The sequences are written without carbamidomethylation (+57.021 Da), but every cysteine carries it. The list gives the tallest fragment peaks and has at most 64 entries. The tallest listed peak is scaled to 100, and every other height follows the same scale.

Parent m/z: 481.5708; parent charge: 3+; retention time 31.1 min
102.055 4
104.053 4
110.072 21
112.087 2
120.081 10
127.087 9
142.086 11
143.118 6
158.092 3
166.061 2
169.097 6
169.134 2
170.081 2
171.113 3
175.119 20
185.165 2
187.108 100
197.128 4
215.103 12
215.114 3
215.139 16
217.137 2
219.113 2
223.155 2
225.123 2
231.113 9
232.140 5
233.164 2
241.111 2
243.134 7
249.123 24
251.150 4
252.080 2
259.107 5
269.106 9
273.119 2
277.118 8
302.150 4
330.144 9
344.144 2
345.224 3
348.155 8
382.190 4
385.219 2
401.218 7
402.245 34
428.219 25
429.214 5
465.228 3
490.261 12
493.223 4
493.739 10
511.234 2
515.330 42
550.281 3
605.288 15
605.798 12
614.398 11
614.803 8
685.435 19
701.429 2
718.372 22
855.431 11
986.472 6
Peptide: DVEIMHLDSLDR - near certain
PTMs: none | Formula: C60H99N17O22S | Protein match: Redox-sensing transcriptional repressor Rex (rex, A3DGE0) | Neutral mass: 1441.691 Da
Assignments: {"102.055": "imm(E)", "104.053": "imm(M)", "110.072": "imm(H)", "112.087": "imm(R-NH3)", "158.092": "y1-NH3", "175.119": "y1", "187.108": "a2", "215.103": "b2", "215.139": "int(EI-CO)", "223.155": "int(HL-CO)", "225.123": "int(EI-H2O)", "241.111": "int(MH-CO)", "243.134": "int(EI)", "251.150": "int(HL)", "269.106": "int(MH)", "273.119": "y2-NH3", "344.144": "b3", "382.190": "int(IMH)", "385.219": "y3-H2O", "428.219": "y7^2", "490.261": "y4", "493.739": "y8^2", "511.234": "int(EIMH)", "550.281": "y9^2", "605.288": "y5", "605.798": "y10-H2O^2", "614.803": "y10^2", "718.372": "y6", "855.431": "y7", "986.472": "y8"}

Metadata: The sample: organism: SEM1b microbial consortium (Ruminiclostridium thermocellum, Coprothermobacter proteolyticus, Methanothermobacter thermautotrophicus and others); material: cells from culture; medium: spruce cellulose medium; time: 13 h. Enzyme: trypsin. Instrument and fragmentation method: Q Exactive, HCD.